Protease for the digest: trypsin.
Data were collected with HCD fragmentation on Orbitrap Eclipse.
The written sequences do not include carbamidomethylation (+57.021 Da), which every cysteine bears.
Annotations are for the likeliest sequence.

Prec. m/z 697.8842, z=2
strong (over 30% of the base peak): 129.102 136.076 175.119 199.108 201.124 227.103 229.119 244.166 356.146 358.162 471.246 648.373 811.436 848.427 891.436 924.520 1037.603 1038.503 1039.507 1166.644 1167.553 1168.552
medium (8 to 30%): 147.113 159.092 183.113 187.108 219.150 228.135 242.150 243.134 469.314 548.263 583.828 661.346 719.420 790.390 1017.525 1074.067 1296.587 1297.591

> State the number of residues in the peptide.
11 residues in total.

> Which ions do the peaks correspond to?
a2 201.124; y5 648.373; y6 811.436; b3 358.162; b2 229.119; y7 924.520; b4 471.246; y1-H2O 129.102; y8 1037.603; Y immonium 136.076; y9 1166.644; y1 147.113; y9 2+ 583.828; internal-IE 243.134

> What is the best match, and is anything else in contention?
DIELLYPFKEK - confident, 99%

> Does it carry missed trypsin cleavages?
The missed-cleavage count is 1, with no cut after K9.